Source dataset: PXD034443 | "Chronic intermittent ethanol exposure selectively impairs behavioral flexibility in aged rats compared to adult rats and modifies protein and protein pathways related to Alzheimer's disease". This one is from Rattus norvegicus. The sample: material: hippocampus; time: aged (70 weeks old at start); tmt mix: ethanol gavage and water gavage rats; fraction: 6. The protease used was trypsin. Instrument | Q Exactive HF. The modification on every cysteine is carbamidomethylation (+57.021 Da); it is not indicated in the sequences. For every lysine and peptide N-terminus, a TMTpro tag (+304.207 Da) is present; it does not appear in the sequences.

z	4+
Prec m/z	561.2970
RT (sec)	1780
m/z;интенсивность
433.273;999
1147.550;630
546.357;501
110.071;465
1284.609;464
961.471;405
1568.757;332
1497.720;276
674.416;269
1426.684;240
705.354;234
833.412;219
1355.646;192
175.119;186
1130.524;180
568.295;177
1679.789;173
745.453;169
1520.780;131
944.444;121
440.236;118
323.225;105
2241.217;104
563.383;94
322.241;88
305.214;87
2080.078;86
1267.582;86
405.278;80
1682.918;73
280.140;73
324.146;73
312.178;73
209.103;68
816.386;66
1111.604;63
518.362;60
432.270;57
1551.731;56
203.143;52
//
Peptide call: QLQAAAAHWQQHQQHR
Match probability: 99%
PTMs: only the fixed ones
Molecular formula: C91[13C]7H149N33[15N]2O26
Calculated mass: 2241.1589 Da
Bonds covered: 15 of 15
Protein match: YLP motif-containing protein 1 (Ylpm1, P0CB49)
Species: Rattus norvegicus
Peak assignments: {"433.27": "b1", "1147.55": "y8", "546.36": "b2", "110.07": "immonium H", "1284.61": "y9", "961.47": "y7", "1568.76": "y13", "1497.72": "y12", "674.42": "b3", "1426.68": "y11", "705.35": "y5", "833.41": "y6", "1355.65": "y10", "175.12": "y1", "1130.52": "y8-NH3", "568.30": "y4", "1679.79": "y14-NH3", "745.45": "b4", "1520.78": "b11-NH3", "944.44": "y7-NH3", "440.24": "y3", "305.21": "whole tag", "1267.58": "y9-NH3", "405.28": "a1", "280.14": "internal-AAH", "324.15": "internal-HW", "312.18": "y2", "209.10": "internal-AH", "816.39": "y6-NH3", "518.36": "a2", "1551.73": "y13-NH3"}